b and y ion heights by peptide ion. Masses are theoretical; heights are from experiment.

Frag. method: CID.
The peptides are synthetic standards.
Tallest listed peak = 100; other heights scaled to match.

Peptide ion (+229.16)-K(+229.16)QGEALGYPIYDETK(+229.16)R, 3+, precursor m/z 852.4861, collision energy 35
(294.218 1%) b1(2+)
(317.216 4%) y3(2+)
(358.247 1%) b2(2+)
(381.737 30%) y4(2+)
(386.758 4%) b3(2+)
(451.279 30%) b4(2+)
(486.798 25%) b5(2+)
(520.782 6%) y6(2+)
(532.377 2%) y2
(543.340 23%) b6(2+)
(571.850 100%) b7(2+)
(577.324 1%) y7(2+)
(587.428 19%) b1
(625.851 62%) y8(2+)
(633.424 11%) y3
(653.382 64%) b8(2+)
(701.908 11%) b9(2+)
(707.382 12%) y9(2+)
(715.487 14%) b2
(735.893 17%) y10(2+)
(758.450 12%) b10(2+)
(762.467 20%) y4
(772.508 11%) b3
(792.435 8%) y11(2+)
(827.954 29%) y12(2+)
(839.982 4%) b11(2+)
(877.494 7%) y5
(892.475 2%) y13(2+)
(897.496 12%) b12(2+)
(901.551 17%) b4
(920.986 12%) y14(2+)
(962.017 6%) b13(2+)
(972.588 11%) b5
(985.015 8%) y15(2+)
(1012.541 2%) b14(2+)
(1040.557 15%) y6
(1085.672 10%) b6
(1142.693 13%) b7
(1153.641 8%) y7
(1191.170 36%) b15(2+)
(1250.694 58%) y8
(1305.757 30%) b8
(1413.758 4%) y9
(1470.779 12%) y10
(1515.894 2%) b10
(1583.863 2%) y11
(1654.900 1%) y12
(1793.984 14%) b12
(1923.026 4%) b13

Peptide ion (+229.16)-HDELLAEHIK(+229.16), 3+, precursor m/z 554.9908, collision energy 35
(306.153 4%) b3(2+)
(313.713 38%) y3(2+)
(362.695 19%) b4(2+)
(367.229 2%) b1
(376.276 86%) y1
(378.234 7%) y4(2+)
(413.753 14%) y5(2+)
(419.237 22%) b5(2+)
(454.756 17%) b6(2+)
(470.295 5%) y6(2+)
(482.256 11%) b2
(489.360 73%) y2
(519.277 13%) b7(2+)
(526.837 7%) y7(2+)
(587.806 100%) b8(2+)
(591.358 12%) y8(2+)
(611.299 11%) b3
(626.419 30%) y3
(644.348 38%) b9(2+)
(724.383 17%) b4
(755.461 15%) y4
(826.498 7%) y5
(837.467 16%) b5
(908.504 13%) b6
(1037.547 31%) b7

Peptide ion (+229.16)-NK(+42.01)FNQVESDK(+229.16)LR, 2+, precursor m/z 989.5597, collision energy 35
(344.213 7%) b1
(488.785 2%) y6(2+)
(514.319 17%) b2
(609.819 1%) b8(2+)
(645.461 100%) y3
(659.370 1%) y9(2+)
(661.387 12%) b3
(732.904 2%) y10(2+)
(760.488 5%) y4
(775.430 16%) b4
(817.957 10%) y11(2+)
(845.962 10%) b10(2+)
(847.520 34%) y5
(902.504 27%) b11(2+)
(903.489 30%) b5
(976.562 13%) y6
(1002.557 13%) b6
(1075.631 11%) y7
(1131.600 32%) b7
(1203.689 9%) y8
(1218.632 5%) b8
(1317.732 25%) y9
(1333.659 71%) b9
(1464.801 15%) y10
(1634.906 8%) y11
(1690.917 2%) b10
(1804.000 11%) b11

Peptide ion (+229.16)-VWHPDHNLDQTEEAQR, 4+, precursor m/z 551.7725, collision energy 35
(175.119 2%) y1
(303.178 6%) y2
(316.654 1%) y5(2+)
(326.692 6%) b3(2+)
(367.177 10%) y6(2+)
(372.524 12%) b7(3+)
(374.215 24%) y3
(375.218 4%) b4(2+)
(410.219 22%) b8(3+)
(431.207 5%) y7(2+)
(432.732 2%) b5(2+)
(448.561 92%) b9(3+)
(485.887 10%) y12(3+)
(488.720 6%) y8(2+)
(491.247 100%) b10(3+)
(501.261 8%) b6(2+)
(503.257 65%) y4
(515.318 10%) b2
(524.930 44%) b11(3+)
(558.283 12%) b7(2+)
(567.944 40%) b12(3+)
(602.284 2%) y10(2+)
(610.958 43%) b13(3+)
(614.825 27%) b8(2+)
(632.300 44%) y5
(634.638 11%) b14(3+)
(652.377 16%) b3
(670.813 1%) y11(2+)
(672.338 70%) b9(2+)
(677.324 6%) b15(3+)
(728.327 4%) y12(2+)
(733.348 32%) y6
(736.368 49%) b10(2+)
(776.853 9%) y13(2+)
(786.891 11%) b11(2+)
(845.382 2%) y14(2+)
(851.413 8%) b12(2+)
(861.406 9%) y7
(864.457 1%) b5
(915.934 1%) b13(2+)
(976.433 5%) y8

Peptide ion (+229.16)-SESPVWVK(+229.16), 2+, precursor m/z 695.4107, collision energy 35
(317.202 22%) b1
(376.276 87%) y1
(429.276 2%) y5(2+)
(446.245 87%) b2
(472.792 2%) y6(2+)
(475.344 60%) y2
(533.277 76%) b3
(537.313 7%) y7(2+)
(630.330 51%) b4
(661.423 74%) y3
(729.398 54%) b5
(760.492 10%) y4
(857.545 100%) y5
(915.477 58%) b6
(944.577 67%) y6
(1014.546 54%) b7
(1073.619 16%) y7

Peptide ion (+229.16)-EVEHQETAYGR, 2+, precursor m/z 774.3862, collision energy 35
(232.140 2%) y2
(359.213 21%) b1
(395.204 15%) y3
(412.698 9%) y7(2+)
(426.724 3%) b5(2+)
(458.281 35%) b2
(466.241 2%) y4
(481.228 4%) y8(2+)
(491.246 7%) b6(2+)
(541.769 4%) b7(2+)
(545.749 24%) y9(2+)
(567.289 34%) y5
(577.288 20%) b8(2+)
(587.324 57%) b3
(595.283 3%) y10(2+)
(658.820 22%) b9(2+)
(687.330 44%) b10(2+)
(696.331 65%) y6
(724.383 100%) b4
(824.390 15%) y7
(961.449 38%) y8
(981.484 36%) b6
(1082.532 10%) b7
(1090.491 24%) y9
(1153.569 8%) b8
(1189.560 26%) y10
(1373.653 19%) b10

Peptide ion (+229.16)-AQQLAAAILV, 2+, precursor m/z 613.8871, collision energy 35
(231.170 29%) y2
(301.207 36%) b1
(344.254 14%) y3
(415.292 21%) y4
(429.266 100%) b2
(486.329 14%) y5
(557.366 86%) y6
(741.446 7%) b5
(798.508 7%) y8
(812.483 14%) b6
(883.520 36%) b7
(996.604 29%) b8